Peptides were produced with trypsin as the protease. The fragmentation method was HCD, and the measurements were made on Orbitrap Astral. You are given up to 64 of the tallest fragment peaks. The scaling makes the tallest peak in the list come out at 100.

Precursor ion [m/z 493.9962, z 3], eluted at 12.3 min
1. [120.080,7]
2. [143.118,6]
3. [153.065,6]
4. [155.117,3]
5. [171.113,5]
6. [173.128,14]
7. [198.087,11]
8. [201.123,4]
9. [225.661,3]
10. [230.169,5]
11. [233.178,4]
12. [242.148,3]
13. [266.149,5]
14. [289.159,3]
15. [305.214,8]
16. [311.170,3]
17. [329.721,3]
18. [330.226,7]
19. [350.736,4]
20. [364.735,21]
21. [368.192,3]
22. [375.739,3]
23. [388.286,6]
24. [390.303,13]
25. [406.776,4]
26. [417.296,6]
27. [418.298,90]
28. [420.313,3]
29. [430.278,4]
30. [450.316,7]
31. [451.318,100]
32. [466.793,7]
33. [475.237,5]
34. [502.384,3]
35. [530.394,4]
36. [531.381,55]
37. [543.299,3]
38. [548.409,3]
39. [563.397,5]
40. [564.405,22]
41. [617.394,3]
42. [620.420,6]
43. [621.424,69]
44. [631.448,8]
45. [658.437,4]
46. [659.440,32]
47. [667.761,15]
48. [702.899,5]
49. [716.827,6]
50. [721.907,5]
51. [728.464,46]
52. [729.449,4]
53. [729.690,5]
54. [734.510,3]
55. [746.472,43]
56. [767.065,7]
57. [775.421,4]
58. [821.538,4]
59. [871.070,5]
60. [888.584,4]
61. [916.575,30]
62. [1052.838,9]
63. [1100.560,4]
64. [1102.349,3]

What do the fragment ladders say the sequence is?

The 3+ precursor at m/z 493.9962 corresponds to a neutral mass of 1478.967 Da.

Reading the y ions from the C-terminus, with water plus a proton (19.018) as the start:
y1 451.318: +432.300 = K(+304.21)
y2 564.405: +113.087 = L/I
y3 621.424: +57.019 = G
y4 734.510: +113.086 = L/I
y5 821.538: +87.028 = S
The last y ion falls 658.44 short of MH+, which corresponds to a stretch that the mass alone does not identify

From the N-terminus, the b series, with one proton (1.007) as its origin:
b1 418.298: +417.291 = L/I with the terminal +304.21
b2 531.381: +113.083 = L/I
b3 659.440: +128.059 = Q
b4 746.472: +87.032 = S
b6 916.575: +170.103 = a gap that could be A + V, or G + L/I
Final b -> MH+ less water: 545.39 = a gap that could be K(+304.21) + L/I

(+304.21)-LLQSLGLK(+304.21), calculated mass 1478.968 Da, is the peptide that was matched. Caveat: nothing in these steps tells L from I.

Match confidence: 99%
Labelled peaks:
| m/z | ion |
|---|---|
| 143.12 | int LG-CO |
| 171.11 | int LG |
| 173.13 | int SL-CO |
| 201.12 | int SL |
| 242.15 | int LQ |
| 305.21 | tag ion |
| 390.30 | a1+ |
| 418.30 | b1+ |
| 451.32 | y1+ |
| 466.79 | y6-NH3++ |
| 531.38 | b2+ |
| 564.41 | y2+ |
| 621.42 | y3+ |
| 631.45 | a3+ |
| 659.44 | b3+ |
| 728.46 | b4-H2O+ |
| 729.45 | b4-NH3+ |
| 734.51 | y4+ |
| 746.47 | b4+ |
| 821.54 | y5+ |
| 888.58 | a6+ |
| 916.58 | b6+ |